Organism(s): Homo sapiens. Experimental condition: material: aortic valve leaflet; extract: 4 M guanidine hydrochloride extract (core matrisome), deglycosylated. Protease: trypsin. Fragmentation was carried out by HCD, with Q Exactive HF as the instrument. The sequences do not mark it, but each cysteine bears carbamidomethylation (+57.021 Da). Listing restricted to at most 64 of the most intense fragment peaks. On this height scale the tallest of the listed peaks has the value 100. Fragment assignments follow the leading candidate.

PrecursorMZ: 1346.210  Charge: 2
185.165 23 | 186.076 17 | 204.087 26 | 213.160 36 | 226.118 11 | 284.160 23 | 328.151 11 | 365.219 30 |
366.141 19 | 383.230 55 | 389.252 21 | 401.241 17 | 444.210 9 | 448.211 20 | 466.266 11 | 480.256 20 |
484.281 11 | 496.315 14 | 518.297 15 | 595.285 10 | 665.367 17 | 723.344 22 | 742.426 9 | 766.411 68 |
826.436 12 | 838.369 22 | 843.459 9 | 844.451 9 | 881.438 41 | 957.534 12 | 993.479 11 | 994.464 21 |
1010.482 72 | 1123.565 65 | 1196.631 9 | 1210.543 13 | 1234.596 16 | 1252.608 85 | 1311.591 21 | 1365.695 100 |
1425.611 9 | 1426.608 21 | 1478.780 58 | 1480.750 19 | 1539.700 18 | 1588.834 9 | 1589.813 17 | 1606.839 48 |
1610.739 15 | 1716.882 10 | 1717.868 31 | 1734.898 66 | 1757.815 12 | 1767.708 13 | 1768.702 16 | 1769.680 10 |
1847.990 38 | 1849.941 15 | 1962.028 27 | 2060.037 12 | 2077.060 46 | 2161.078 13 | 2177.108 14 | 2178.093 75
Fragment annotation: 389.252 y3 | 518.297 y4 | 665.367 y5 | 766.411 y6 | 881.438 y7 | 1010.482 y8 | 1123.565 y9 | 1252.608 y10 | 1365.695 y11 | 1478.780 y12 | 1606.839 y13 | 1734.898 y14 | 1847.990 y15 | 1962.028 y16 | 2077.060 y17 | 2178.093 y18 | 1196.631 y20 2+ | 213.160 b2 | 401.241 b4 | 844.451 b8 | 957.534 b9 | 1234.596 y10-H2O | 1588.834 y13-H2O | 1589.813 y13-NH3 | 1716.882 y14-H2O | 1717.868 y14-NH3 | 2060.037 y17-NH3 | 2161.078 y18-NH3 | 383.230 b4-H2O | 496.315 b5-H2O | 826.436 b8-H2O | 185.165 a2 | 444.210 int(ITN[Deamidated]N) | 484.281 int(QIIE)
Likeliest peptide: VISTITN[Deamidated]NIQQIIEIEDTFETLR
Conf.: highly likely
Alternative assignments: VISTITNN[Deamidated]IQQIIEIEDTFETLR [less likely]
Localization is not certain.
Modifications: deamidation on N7; Elemental formula: C118H195N29O42; Calculated monoisotopic mass: 2690.4014 Da; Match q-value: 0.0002; Residues whose order the peaks leave open: V1-I2, T21-R23